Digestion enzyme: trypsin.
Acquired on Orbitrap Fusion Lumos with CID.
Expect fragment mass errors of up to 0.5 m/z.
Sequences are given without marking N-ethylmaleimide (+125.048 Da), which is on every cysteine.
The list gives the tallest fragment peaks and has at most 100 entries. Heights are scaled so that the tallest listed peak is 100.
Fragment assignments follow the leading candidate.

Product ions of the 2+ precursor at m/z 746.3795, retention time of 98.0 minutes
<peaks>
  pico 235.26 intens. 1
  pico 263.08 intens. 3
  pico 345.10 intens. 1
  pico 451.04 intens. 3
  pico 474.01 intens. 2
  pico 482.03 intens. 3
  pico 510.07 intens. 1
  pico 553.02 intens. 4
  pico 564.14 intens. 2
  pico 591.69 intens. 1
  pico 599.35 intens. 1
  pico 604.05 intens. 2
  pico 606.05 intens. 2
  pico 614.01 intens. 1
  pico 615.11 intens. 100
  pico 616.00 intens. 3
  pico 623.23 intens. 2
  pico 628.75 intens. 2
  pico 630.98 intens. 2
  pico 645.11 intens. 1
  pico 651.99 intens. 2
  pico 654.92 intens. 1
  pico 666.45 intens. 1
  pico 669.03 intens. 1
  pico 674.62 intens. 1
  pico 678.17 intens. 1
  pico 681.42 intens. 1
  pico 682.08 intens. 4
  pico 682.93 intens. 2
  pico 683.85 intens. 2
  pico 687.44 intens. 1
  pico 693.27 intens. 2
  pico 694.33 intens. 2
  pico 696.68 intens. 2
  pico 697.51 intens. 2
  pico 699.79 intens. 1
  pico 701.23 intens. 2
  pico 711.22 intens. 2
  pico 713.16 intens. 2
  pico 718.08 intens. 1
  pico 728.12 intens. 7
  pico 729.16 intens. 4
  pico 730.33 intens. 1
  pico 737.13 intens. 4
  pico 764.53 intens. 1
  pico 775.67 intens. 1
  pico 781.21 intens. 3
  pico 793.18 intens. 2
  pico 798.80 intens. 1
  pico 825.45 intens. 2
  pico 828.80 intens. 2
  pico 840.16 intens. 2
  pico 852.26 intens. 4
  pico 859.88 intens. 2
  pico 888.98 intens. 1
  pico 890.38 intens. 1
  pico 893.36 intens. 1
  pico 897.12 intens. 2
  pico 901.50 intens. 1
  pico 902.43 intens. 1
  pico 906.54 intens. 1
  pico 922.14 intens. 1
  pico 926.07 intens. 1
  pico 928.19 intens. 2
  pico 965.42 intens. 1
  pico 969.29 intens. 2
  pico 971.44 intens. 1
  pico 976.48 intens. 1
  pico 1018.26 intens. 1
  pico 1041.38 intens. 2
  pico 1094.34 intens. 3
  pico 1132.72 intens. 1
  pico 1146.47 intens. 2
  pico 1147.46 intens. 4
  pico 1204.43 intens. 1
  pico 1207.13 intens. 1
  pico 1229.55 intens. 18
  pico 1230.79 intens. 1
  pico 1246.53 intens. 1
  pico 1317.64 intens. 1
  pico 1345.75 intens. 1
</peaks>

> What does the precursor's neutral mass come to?
1490.744 Da; that is (m/z − 1.00728) times 2.

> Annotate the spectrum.
451.04 (y3) | 840.16 (y6) | 969.29 (y7) | 1229.55 (y9) | 615.11 (y9 2+) | 696.68 (y10 2+) | 263.08 (b2) | 1041.38 (b8) | 781.21 (b6-H2O) | 737.13 (prec-H2O 2+)

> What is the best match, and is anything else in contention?
VYPYEFELYIR - secure

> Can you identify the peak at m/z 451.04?
You are looking at y3 at m/z 451.04, which corresponds to the last 3 residues (YIR), charge 1+.

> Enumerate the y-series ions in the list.
y3, y6, y7, y9 and y10.

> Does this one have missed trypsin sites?
Count: 0.